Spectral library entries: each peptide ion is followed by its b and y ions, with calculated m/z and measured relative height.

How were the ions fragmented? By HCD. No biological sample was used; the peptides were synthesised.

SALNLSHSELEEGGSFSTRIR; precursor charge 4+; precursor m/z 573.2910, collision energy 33
BEGIN PEAKS
(159.08) 692 = b2
(175.12) 326 = y1
(272.16) 134 = b3
(288.20) 48 = y2
(386.20) 48 = b4
(390.23) 44 = y6++
(433.75) 50 = y7++
(462.26) 122 = y8++
(490.77) 696 = y9++
(494.25) 51 = y13+++
(555.29) 779 = y10++
(568.95) 545 = y15+++
(597.96) 488 = y16+++
(619.81) 525 = y11++
(635.65) 506 = y17+++
(668.32) 250 = b19+++
(673.67) 838 = y18+++
(676.35) 370 = y12++
(711.36) 948 = y19+++
(723.38) 74 = b7
(735.04) 77 = y20+++
(740.87) 298 = y13++
(784.39) 999 = y14++
(810.41) 139 = b8
(852.92) 519 = y15++
(896.43) 666 = y16++
(952.98) 115 = y17++
(1010.00) 63 = y18++
END PEAKS

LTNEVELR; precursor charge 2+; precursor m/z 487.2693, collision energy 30
BEGIN PEAKS
(175.12) 72 = y1
(215.14) 180 = b2
(288.20) 160 = y2
(329.18) 18 = b3
(380.20) 15 = y6++
(417.25) 204 = y3
(430.73) 19 = y7++
(458.22) 25 = b4
(516.31) 291 = y4
(645.36) 249 = y5
(759.40) 999 = y6
(860.45) 436 = y7
END PEAKS

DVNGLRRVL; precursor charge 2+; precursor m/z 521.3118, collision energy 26
BEGIN PEAKS
(132.10) 36 = y1
(215.10) 72 = b2
(231.17) 9 = y2
(329.15) 17 = b3
(386.17) 12 = b4
(387.27) 24 = y3
(406.23) 76 = b7++
(414.26) 32 = y7++
(455.76) 61 = b8++
(463.80) 999 = y8++
(655.35) 11 = b6
END PEAKS

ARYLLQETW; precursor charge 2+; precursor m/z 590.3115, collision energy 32
BEGIN PEAKS
(205.10) 925 = y1
(228.15) 89 = b2
(306.14) 573 = y2
(309.19) 37 = b5++
(373.22) 56 = b6++
(391.21) 68 = b3
(435.19) 19 = y3
(437.74) 51 = b7++
(488.27) 40 = b8++
(504.29) 351 = b4
(563.25) 12 = y4
(617.38) 753 = b5
(745.44) 776 = b6
(874.48) 999 = b7
(975.53) 488 = b8
END PEAKS

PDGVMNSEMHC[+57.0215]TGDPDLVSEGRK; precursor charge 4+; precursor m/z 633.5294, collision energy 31
BEGIN PEAKS
(147.11) 71 = y1
(213.09) 325 = b2
(270.11) 129 = b3
(288.66) 121 = y5++
(338.19) 88 = y6++
(360.24) 124 = y3
(369.18) 150 = b4
(394.73) 112 = y7++
(489.28) 78 = y4
(500.22) 37 = b5
(500.77) 328 = y9++
(524.25) 53 = y14+++
(558.29) 57 = y10++
(576.31) 999 = y5
(614.26) 35 = b6
(637.32) 43 = y12++
(675.38) 398 = y6
(677.97) 37 = y18+++
(717.34) 70 = y13++
(721.65) 150 = y19+++
(766.28) 456 = b14++
(773.68) 63 = y21+++
(785.87) 57 = y14++
(788.46) 90 = y7
(812.02) 50 = y22+++
(872.32) 515 = b16++
(903.49) 38 = y8
(928.87) 79 = b17++
(959.43) 33 = y17++
(1000.54) 83 = y9
(1016.45) 50 = y18++
(1081.97) 68 = y19++
END PEAKS

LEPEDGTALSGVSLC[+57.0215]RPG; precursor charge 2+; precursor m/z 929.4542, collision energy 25
BEGIN PEAKS
(173.09) 10 = y2
(243.13) 48 = b2
(329.19) 25 = y3
(340.19) 5 = b3
(469.23) 4 = b4
(489.22) 43 = y4
(584.26) 9 = b5
(602.31) 32 = y5
(641.28) 7 = b6
(689.34) 139 = y6
(742.33) 14 = b7
(788.41) 26 = y7
(808.39) 999 = y16++
(813.36) 30 = b8
(843.41) 8 = b16++
(845.43) 130 = y8
(872.91) 8 = y17++
(926.45) 24 = b9
(932.46) 216 = y9
(1013.48) 11 = b10
(1045.55) 116 = y10
(1116.58) 98 = y11
(1169.57) 13 = b12
(1217.63) 31 = y12
(1256.60) 7 = b13
(1274.65) 70 = y13
(1389.68) 60 = y14
(1518.72) 12 = y15
(1615.77) 56 = y16
END PEAKS

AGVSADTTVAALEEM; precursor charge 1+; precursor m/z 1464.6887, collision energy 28
BEGIN PEAKS
(501.23) 456 = b6
(703.33) 510 = b8
(802.39) 420 = b9
(873.43) 999 = b10
(944.47) 936 = b11
END PEAKS